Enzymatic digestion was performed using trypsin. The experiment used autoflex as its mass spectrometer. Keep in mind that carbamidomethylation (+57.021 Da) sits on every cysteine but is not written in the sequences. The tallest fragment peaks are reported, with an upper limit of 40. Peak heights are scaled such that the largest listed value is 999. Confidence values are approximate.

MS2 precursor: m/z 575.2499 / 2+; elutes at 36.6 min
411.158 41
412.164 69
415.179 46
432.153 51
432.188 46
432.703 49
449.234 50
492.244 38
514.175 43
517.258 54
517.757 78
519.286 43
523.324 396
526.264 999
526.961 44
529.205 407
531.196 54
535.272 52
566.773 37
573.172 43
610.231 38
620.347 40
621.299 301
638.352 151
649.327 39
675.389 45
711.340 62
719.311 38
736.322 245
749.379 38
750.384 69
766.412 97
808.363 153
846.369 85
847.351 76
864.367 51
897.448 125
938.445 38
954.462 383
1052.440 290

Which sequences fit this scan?
PGMQDPLS(+79.97)PK, probability 99%

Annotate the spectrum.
{"411.16": "y3 +S(+79.97)PK", "621.30": "y5 +PL", "736.32": "y6 +D", "1052.44": "y9 +GMQ", "529.21": "b5", "523.32": "y5-H3PO4", "638.35": "y6-H3PO4", "766.41": "y7-H3PO4", "846.37": "y7-H2O", "847.35": "y7-NH3", "897.45": "y8-H3PO4", "954.46": "y9-H3PO4", "808.36": "b8-H3PO4", "526.26": "precursor-H3PO4++", "432.15": "internal GMQD"}

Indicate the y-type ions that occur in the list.
y3, y5, y6 and y9.

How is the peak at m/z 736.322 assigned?
The peak at m/z 736.322 is assigned to y6, which represents the last 6 residues (DPLSPK), charge 1+.